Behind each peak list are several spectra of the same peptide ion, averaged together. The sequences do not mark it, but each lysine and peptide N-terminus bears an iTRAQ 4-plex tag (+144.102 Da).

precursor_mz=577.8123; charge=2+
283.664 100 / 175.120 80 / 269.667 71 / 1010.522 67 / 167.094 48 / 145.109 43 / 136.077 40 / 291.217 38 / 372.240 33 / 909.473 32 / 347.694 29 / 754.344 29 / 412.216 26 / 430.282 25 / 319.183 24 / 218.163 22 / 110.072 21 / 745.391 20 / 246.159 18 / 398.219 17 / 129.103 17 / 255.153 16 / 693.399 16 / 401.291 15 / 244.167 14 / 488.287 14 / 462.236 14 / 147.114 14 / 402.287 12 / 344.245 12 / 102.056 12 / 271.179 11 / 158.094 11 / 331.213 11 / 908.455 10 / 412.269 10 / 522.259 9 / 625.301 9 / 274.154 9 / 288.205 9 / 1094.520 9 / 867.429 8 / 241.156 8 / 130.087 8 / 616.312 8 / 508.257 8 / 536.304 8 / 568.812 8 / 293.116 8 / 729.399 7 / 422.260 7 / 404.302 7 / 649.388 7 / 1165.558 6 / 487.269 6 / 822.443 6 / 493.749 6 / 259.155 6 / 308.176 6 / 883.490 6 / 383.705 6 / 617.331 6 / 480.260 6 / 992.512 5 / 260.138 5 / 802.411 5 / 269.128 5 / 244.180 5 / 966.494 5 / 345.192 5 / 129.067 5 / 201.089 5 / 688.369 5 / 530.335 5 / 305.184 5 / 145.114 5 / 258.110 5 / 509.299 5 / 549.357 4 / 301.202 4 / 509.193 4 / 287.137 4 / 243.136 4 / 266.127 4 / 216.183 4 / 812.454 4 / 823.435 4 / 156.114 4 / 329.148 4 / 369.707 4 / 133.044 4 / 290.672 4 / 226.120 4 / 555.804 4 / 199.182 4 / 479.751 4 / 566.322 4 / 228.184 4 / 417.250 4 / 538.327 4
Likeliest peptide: TSEYEIIR - 0.99
Modifications: only the fixed ones | Molecular formula: C48[13C]3H83N12[15N]O17 | Explained intensity: 29% | Backbone bonds with an ion: 7 of 7
Fragment annotation: immonium E 102.056 | immonium Y 136.077 | intact tag 145.109 | y1-NH3 158.094 | y1 175.120 | a1 218.163 | b1 246.159 | y2-NH3 271.179 | y2 288.205 | y3 401.291 | b3 462.236 | int SEYE 509.193 | y4 530.335 | parent-H2O^2 568.812 | b4 625.301 | y5 693.399 | b5 754.344 | y6 822.443 | y6 13C 823.435 | b6 867.429 | y7 909.473

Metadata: The sample derives from Plasmodium falciparum. Fragmentation method: HCD.